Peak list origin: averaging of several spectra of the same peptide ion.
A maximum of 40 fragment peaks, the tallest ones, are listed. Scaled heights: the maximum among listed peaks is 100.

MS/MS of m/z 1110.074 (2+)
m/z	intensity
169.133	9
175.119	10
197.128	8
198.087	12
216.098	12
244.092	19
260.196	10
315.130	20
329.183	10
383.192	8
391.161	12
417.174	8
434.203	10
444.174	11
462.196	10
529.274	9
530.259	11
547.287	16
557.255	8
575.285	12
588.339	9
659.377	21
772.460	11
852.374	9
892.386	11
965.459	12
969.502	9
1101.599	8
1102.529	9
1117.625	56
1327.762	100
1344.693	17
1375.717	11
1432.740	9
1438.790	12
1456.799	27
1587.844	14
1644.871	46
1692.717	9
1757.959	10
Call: ANQ[Deamidated]FLGMEPLPTFIANDVIK
Chance of being right: 55%
Next best: AN[Deamidated]QFLGMEPLPTFIANDVIK (40%)
Same sequence; the site is what is uncertain.
From protein: NADPH:quinone oxidoreductase MdaB (mdaB, P0AEY5) | Location: 154-173
Peaks accounted for (first sequence): 216.098 [internal NQ[Deamidated]-CO] | 244.092 [internal NQ[Deamidated]] | 260.196 [y2] | 315.130 [b3] | 391.161 [internal NQ[Deamidated]F] | 434.203 [a4] | 462.196 [b4] | 547.287 [a5] | 575.285 [b5] | 588.339 [y5] | 659.377 [y6] | 772.460 [y7] | 892.386 [b8] | 1102.529 [b10] | 1117.625 [y10] | 1327.762 [y12] | 1438.790 [y13-H2O] | 1456.799 [y13] | 1587.844 [y14] | 1644.871 [y15] | 1757.959 [y16]

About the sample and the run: The sample material stems from Escherichia coli. MS/MS fragmentation: HCD.